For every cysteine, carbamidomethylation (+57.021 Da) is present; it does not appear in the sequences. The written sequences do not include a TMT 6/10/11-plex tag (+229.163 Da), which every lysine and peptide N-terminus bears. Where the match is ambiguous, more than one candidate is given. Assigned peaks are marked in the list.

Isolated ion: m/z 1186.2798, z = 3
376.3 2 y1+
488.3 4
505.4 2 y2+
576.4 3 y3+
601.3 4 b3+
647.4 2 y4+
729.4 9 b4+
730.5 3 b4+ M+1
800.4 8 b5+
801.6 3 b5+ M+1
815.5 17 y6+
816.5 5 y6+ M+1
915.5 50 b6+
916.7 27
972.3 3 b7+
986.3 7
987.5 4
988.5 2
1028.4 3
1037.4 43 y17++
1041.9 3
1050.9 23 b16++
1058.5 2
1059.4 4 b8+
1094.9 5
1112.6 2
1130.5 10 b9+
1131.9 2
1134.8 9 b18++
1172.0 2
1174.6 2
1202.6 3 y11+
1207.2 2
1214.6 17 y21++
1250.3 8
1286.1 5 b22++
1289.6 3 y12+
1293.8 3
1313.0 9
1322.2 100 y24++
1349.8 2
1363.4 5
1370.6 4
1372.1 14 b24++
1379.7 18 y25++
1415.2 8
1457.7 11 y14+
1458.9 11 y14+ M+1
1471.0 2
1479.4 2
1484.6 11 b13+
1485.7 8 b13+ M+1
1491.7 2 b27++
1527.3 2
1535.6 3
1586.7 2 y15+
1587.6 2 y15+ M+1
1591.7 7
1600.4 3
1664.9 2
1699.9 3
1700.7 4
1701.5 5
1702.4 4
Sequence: EELQAN[+0.9840]GSAPAADKEEPASGSAATPAAAEK
Match confidence: 0.90
Formula: C142[13C]12H249N36[15N]3O56
Monoisotopic mass: 3555.8149 Da
Mass error: +0.8 ppm
Share of listed intensity explained: 74%
Bonds covered: 18 of 29
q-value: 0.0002
Protein match: Myristoylated alanine-rich C-kinase substrate (Marcks, P26645)
Neutral mass: 3555.818 Da

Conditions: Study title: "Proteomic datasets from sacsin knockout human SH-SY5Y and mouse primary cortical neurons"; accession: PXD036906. The sample under study is from Mus musculus. Enzyme used for proteolysis: trypsin. How were the ions fragmented? By CID. The fragment scans are low resolution (about ±0.5 m/z).